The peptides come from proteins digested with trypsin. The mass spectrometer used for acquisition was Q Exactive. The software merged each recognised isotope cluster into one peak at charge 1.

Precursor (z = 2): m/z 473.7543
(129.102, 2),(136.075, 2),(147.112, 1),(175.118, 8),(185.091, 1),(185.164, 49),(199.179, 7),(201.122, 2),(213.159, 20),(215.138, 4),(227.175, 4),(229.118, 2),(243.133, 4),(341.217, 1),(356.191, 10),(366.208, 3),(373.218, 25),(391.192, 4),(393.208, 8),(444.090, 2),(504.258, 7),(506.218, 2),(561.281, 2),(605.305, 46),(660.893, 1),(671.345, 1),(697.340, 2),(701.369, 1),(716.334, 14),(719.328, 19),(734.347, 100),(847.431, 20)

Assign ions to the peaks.
175.118 y1, 185.164 a2, 213.159 b2, 215.138 internal-LE-CO, 243.133 internal-LE, 356.191 y3-NH3, 373.218 y3, 504.258 y4, 605.305 y5, 671.345 b6, 716.334 y6-H2O, 734.347 y6, 847.431 y7

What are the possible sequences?
- VLETMPTR (high)

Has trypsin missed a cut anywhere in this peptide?
No missed cleavages.

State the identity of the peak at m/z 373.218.
m/z 373.218 is due to y3, that is, the last 3 residues (PTR), charge 1+.

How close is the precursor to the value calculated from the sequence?
Calculated m/z: 473.7550; error: -1.4 ppm.